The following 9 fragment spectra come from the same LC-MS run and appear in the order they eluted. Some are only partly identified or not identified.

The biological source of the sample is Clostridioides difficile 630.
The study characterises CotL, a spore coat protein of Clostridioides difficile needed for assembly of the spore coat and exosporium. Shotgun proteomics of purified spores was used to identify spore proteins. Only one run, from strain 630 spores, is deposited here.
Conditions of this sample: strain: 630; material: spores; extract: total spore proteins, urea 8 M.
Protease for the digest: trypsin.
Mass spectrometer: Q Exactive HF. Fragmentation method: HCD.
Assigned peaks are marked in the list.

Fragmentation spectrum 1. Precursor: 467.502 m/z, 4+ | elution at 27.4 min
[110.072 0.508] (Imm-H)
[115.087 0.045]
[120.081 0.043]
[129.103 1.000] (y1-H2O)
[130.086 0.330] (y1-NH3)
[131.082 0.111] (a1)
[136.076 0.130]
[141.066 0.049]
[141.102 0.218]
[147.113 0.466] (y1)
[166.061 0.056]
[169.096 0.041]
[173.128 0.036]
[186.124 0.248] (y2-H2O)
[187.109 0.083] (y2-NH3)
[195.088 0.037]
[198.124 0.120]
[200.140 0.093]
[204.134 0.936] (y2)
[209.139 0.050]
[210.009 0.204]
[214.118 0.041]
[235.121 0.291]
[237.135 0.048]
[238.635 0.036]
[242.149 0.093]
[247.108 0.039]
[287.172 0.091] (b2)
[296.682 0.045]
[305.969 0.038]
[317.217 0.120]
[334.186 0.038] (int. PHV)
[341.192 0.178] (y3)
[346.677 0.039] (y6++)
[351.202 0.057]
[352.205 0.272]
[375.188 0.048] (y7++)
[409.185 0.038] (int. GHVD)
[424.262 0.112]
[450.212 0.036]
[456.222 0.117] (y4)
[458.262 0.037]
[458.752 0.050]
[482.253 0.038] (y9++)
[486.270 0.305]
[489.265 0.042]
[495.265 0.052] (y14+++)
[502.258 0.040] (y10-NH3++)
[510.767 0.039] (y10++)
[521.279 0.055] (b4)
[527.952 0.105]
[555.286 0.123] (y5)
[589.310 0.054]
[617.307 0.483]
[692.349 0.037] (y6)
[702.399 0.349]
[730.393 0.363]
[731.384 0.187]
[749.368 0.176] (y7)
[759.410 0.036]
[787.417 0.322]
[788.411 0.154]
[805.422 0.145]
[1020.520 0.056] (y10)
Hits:
  (+57.02)-TKPHVNIGTIGHVDHGK	55%
  TK(+57.02)PHVNIGTIGHVDHGK	15%
Same sequence; the site is what is uncertain.

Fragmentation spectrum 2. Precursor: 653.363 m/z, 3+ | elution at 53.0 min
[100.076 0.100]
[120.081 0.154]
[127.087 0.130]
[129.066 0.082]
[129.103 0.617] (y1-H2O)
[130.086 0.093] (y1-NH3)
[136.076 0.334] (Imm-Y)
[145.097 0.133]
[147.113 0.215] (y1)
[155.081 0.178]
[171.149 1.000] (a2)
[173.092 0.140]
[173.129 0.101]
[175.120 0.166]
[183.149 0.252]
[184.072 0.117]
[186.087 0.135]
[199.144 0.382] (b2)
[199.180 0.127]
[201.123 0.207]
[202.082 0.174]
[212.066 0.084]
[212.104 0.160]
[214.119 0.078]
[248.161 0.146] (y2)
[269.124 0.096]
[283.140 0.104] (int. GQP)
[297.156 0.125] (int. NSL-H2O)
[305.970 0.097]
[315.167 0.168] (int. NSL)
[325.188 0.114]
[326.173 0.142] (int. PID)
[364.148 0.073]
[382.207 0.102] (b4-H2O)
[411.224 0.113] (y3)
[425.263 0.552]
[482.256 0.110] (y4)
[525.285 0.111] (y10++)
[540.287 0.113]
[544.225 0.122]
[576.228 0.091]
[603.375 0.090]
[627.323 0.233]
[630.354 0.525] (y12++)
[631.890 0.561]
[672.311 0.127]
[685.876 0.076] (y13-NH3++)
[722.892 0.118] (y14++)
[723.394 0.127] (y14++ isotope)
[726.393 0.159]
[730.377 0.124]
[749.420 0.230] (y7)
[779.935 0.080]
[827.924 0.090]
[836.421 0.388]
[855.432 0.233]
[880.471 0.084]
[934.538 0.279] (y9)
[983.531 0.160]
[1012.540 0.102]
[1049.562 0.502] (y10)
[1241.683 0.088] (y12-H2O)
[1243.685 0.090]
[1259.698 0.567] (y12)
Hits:
  VVNSLGQPIDGKGPIAYTK with an M+1 precursor	95%
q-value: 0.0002; Species: Clostridioides difficile

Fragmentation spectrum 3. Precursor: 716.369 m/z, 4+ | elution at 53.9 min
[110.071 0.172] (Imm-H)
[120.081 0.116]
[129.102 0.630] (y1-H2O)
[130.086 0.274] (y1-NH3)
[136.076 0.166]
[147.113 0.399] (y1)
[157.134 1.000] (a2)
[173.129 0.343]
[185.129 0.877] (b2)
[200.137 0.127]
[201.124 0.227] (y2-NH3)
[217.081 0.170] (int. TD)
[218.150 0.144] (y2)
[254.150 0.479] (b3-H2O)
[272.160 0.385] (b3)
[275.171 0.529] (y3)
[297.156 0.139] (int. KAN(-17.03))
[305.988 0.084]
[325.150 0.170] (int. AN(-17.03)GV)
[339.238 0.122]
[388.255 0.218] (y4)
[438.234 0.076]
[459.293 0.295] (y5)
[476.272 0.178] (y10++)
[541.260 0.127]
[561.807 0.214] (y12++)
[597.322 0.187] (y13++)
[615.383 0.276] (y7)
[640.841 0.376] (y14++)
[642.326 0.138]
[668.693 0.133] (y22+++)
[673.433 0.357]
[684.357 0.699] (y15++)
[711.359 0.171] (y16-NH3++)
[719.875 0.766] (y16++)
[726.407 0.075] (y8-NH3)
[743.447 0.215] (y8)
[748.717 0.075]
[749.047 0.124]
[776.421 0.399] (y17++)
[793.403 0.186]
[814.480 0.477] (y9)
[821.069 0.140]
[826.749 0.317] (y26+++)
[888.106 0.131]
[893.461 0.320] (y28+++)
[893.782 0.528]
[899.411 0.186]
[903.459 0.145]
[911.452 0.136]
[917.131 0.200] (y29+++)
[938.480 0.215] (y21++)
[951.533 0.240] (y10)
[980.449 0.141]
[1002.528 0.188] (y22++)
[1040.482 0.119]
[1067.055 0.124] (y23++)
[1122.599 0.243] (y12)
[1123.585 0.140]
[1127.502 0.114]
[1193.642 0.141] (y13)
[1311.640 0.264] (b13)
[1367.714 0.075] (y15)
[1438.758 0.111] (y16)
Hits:
  IASLTDEEKAN(-17.03)GVIASSAGNHAQGVALGAK	65%

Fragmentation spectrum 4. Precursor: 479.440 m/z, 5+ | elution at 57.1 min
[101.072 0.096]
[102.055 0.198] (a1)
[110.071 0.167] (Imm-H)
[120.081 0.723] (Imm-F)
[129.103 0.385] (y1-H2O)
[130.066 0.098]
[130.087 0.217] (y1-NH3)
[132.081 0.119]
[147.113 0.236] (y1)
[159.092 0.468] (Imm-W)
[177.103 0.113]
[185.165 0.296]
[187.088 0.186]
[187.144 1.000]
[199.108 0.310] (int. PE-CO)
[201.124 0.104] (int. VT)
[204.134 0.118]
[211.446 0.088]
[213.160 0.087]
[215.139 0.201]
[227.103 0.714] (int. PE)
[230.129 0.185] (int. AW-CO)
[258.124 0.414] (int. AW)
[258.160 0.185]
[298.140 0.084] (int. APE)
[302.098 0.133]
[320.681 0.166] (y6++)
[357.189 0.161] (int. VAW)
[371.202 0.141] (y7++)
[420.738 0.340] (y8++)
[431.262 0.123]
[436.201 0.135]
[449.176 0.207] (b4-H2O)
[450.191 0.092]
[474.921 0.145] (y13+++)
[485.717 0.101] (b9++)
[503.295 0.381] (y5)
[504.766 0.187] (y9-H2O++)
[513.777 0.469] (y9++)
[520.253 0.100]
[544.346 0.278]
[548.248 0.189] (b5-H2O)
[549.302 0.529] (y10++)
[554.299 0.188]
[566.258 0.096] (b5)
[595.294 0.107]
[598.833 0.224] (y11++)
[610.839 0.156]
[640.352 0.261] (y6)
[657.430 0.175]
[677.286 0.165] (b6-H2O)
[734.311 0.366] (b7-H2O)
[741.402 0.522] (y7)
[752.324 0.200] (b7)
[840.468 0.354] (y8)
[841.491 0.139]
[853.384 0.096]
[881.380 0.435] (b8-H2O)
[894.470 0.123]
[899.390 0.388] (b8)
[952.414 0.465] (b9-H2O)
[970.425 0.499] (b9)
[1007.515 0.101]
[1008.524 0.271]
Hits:
  EAEHVEGFAPEVAWVTHGGNKK with an M+1 precursor	99%
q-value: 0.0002; Species: Clostridioides difficile

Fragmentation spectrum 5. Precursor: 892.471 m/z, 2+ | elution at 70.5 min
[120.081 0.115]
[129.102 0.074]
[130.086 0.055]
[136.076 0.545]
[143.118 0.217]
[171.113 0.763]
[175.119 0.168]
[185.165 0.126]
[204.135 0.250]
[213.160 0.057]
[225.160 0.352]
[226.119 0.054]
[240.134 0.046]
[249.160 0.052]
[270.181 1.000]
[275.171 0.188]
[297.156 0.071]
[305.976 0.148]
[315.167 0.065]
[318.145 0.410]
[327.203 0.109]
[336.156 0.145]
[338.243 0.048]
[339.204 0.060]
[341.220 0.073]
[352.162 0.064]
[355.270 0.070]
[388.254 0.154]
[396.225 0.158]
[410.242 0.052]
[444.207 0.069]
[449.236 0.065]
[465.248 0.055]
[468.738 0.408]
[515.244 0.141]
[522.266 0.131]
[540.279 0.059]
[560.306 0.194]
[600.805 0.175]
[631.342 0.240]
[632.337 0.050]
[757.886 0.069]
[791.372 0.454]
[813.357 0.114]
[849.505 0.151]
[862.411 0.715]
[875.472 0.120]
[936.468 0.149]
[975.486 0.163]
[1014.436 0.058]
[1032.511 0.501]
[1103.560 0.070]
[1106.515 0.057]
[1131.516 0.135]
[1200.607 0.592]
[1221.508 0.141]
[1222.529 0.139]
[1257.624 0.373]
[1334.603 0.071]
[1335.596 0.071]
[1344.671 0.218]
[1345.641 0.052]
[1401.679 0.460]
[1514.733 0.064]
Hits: unassigned

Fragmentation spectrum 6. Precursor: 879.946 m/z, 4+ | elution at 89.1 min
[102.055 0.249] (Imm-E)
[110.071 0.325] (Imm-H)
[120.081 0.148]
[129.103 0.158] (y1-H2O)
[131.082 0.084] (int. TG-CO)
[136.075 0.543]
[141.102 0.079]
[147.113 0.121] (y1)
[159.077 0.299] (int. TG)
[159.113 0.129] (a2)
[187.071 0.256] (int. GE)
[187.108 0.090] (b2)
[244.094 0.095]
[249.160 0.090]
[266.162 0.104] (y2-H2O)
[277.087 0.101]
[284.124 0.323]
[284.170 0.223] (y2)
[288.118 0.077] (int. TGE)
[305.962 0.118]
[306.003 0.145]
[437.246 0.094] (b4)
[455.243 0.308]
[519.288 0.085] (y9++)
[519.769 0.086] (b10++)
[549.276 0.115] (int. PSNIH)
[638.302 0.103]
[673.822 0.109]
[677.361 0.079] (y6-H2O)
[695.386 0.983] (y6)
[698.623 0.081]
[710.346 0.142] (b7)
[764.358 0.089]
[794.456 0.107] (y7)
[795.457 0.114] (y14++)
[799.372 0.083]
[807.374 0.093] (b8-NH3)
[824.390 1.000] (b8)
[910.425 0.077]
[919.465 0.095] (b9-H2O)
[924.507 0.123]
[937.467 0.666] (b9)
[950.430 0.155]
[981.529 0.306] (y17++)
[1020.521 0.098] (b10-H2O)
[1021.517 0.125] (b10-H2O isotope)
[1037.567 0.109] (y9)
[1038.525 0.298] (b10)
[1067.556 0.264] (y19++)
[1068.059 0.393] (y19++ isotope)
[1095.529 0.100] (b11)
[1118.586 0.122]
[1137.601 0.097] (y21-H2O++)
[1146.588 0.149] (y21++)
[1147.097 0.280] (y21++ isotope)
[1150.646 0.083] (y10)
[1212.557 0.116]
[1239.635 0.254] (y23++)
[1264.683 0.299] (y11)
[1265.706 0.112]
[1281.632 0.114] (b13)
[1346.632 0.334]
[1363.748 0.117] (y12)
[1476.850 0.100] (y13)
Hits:
  SVLHTGDNLTGEGTGDDEQILVNLDKVPSNIHK with an M+1 precursor	99%
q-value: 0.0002; Species: Clostridioides difficile

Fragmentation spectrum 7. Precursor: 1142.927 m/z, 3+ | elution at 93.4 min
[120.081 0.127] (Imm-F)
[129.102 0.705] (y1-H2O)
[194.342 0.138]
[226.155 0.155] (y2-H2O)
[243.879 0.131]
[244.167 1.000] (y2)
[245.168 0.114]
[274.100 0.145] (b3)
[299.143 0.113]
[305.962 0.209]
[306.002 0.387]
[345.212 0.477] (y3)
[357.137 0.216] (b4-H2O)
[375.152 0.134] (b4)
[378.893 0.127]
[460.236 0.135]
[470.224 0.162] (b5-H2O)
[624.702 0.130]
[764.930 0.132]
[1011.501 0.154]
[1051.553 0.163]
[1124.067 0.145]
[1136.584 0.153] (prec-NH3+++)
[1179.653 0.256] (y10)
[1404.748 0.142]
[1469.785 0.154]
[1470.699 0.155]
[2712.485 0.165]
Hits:
  TGDTISADKDAEALEKIDFPKPQIYYAVTPK with an M+2 precursor	60%

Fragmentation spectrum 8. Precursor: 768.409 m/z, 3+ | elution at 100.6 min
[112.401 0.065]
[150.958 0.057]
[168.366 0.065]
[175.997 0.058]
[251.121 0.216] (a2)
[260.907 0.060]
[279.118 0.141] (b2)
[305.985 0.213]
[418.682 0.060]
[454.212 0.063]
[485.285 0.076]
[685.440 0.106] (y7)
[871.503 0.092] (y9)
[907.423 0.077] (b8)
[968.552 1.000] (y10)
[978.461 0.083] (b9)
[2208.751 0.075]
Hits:
  MFIDDTIAAIATAPGEGGIGILR with an M+1 precursor	90%
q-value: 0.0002; Species: Clostridioides difficile

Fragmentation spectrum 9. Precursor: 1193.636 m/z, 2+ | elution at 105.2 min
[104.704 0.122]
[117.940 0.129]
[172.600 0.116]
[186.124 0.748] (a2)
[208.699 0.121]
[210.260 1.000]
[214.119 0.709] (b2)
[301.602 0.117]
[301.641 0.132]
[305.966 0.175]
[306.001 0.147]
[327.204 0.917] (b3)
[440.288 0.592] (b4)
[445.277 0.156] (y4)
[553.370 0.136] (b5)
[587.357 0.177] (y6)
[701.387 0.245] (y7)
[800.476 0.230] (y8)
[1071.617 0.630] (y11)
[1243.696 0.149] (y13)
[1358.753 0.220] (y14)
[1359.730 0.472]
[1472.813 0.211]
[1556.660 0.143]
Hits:
  NVILLDDMIDTAGTIVNAANALK with an M+1 precursor	99%
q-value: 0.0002; Species: Clostridioides difficile